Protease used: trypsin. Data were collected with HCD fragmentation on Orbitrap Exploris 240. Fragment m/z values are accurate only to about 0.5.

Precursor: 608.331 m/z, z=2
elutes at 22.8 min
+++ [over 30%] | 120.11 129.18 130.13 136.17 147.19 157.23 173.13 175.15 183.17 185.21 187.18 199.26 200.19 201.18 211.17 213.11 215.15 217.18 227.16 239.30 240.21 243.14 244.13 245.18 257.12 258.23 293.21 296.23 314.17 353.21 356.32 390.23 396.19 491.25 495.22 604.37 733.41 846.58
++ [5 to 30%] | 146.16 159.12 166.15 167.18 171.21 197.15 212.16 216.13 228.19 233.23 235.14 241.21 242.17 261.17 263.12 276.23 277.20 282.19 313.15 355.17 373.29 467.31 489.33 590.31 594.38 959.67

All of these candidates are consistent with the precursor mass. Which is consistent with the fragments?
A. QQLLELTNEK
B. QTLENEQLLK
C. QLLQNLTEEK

QQLLELTNEK (A). In terms of matched b and y ions, the counts are 9 for A, 2 for B and 5 for C.

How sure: confident
Peak identities: 129.18 is y1-H2O; 353.21 is b3-NH3; 147.19 is y1; 733.41 is y6; 390.23 is y3; 846.58 is y7; 604.37 is y5; 491.25 is y4; 257.12 is b2; 594.38 is b5-H2O; 276.23 is y2; 959.67 is y8; 373.29 is y3-NH3